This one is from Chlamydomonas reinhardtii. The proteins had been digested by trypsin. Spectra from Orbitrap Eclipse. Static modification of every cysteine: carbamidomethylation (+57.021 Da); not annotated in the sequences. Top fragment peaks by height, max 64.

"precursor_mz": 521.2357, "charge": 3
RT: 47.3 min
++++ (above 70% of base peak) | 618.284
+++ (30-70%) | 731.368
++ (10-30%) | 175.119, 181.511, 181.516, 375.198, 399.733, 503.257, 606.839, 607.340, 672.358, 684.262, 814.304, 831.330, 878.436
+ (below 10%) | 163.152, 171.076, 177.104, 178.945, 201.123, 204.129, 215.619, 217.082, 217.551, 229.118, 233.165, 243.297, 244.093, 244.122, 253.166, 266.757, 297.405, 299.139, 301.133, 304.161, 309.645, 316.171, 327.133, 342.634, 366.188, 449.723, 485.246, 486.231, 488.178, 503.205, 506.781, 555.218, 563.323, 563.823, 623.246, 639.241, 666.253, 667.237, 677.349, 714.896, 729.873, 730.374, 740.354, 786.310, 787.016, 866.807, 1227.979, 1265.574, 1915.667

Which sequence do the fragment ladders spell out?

The uncharged mass of the precursor at m/z 521.2357 (3+) is 1560.685 Da.

y series, read from the C-terminus, beginning at water plus a proton (19.018):
y1 175.119: +156.101 = R
y2 304.161: +129.042 = E
y3 375.198: +71.037 = A
y4 503.257: +128.059 = Q
y5 618.284: +115.027 = D
y6 731.368: +113.084 = L/I
y7 878.436: +147.068 = F
Mass difference, last y ion to MH+: 683.26 = a gap, not read here

b-ion ladder, read starting at the N-terminus, from a single proton (1.007):
b2 327.133: +326.126 = possibly Y + Y
b? 555.218: +228.085 = a gap that may be M + P, or N + N (this step gives no order)
b? 684.262: +129.044 = E
b? 831.330: +147.068 = F

Putting the steps together: (326.126 Da)(228.085 Da)EFLDQAER. This is not a full sequence. I and L are not distinguished.

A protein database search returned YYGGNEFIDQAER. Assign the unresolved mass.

326.126 = YY (calculated 326.127)
228.085 = GGN (calculated 228.086)
The whole peptide comes to 1560.684 Da, against 1560.685 measured.

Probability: 99%
Assignments:
175.119: y1
304.161: y2
375.198: y3
503.257: y4
618.284: y5
309.645: y5(2+)
731.368: y6
366.188: y6(2+)
878.436: y7
327.133: b2
555.218: b5
684.262: b6
831.330: b7
485.246: y4-H2O
486.231: y4-NH3
301.133: y5-NH3(2+)
666.253: b6-H2O
667.237: b6-NH3
814.304: b7-NH3
299.139: a2
201.123: int(ID-CO)
229.118: int(ID)
244.093: int(NE)